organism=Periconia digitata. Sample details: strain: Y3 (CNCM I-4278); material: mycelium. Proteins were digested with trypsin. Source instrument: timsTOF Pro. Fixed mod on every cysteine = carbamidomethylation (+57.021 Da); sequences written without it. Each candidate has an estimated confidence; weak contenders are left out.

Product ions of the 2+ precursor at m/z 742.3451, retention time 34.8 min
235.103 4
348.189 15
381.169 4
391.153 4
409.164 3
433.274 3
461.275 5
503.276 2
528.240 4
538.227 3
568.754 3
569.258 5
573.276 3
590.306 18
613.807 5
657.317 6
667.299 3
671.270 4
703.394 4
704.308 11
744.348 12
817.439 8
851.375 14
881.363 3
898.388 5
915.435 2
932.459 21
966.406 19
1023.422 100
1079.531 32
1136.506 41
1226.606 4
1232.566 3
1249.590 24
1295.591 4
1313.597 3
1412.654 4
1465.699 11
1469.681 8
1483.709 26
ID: AYLIGDFNNWDR
How sure: near certain, 99%
Close rivals: none
Error: -9.1 ppm | Share of listed intensity explained: 54% | Source protein: 1,4-alpha-glucan-branching enzyme (PDIGIT_LOCUS4141, A0A9W4U7Z1) | Residues: 93-104 | Taxon: Periconia digitata | Precursor neutral mass: 1482.676 Da | Order not shown by the fragments: N8-R12
Peaks accounted for: 704.308 is y5, 851.375 is y6, 966.406 is y7, 1023.422 is y8, 1136.506 is y9, 568.754 is y9(2+), 1249.590 is y10, 1412.654 is y11, 348.189 is b3, 461.275 is b4, 1232.566 is y10-NH3, 569.258 is y9(2+) iso1